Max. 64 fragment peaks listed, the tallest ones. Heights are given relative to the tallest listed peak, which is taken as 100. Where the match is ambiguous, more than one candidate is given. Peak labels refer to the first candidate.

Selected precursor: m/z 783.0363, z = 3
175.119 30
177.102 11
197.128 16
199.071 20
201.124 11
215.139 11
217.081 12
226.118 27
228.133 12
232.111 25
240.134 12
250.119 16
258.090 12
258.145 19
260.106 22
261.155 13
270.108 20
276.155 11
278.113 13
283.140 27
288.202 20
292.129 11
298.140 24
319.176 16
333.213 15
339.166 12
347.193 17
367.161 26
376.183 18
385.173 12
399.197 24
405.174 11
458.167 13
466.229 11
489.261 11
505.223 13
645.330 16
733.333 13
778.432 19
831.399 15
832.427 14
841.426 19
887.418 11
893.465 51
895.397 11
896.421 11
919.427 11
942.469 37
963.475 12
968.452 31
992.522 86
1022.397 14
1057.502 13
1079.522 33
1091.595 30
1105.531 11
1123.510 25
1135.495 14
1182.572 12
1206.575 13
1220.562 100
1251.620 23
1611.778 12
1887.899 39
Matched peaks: {"y(2)-18": 258.145, "y(2)": 276.155, "b(3)": 283.140, "y(3)": 347.193, "y(7)-64": 831.399, "y(14)-64^2+": 887.418, "y(7)": 895.397, "y(14)^2+": 919.427, "y(10)-64": 1206.575}
Leading candidate: GPQLNYYQLTHHM(ox)QC(cam)LAEK 0.90
Theoretical neutral mass: 2346.0885 Da; Precursor error: -0.6 ppm; Cleavages seen: 5 of 18; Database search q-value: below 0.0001; Measured neutral mass: 2346.087 Da
Probably mixed in: ESVC(cam)VVDSATSVSVK (2+), giving b(2) 217.081, y(3) 333.213, y(8) 778.432, y(10) 992.522, y(11) 1091.595, b(11) 1135.495, y(12) 1251.620

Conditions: Organism of origin: Schistosoma mansoni. Experimental condition: material: male head; time: adult, 45 days after mouse infection; sex: male. enzyme=trypsin.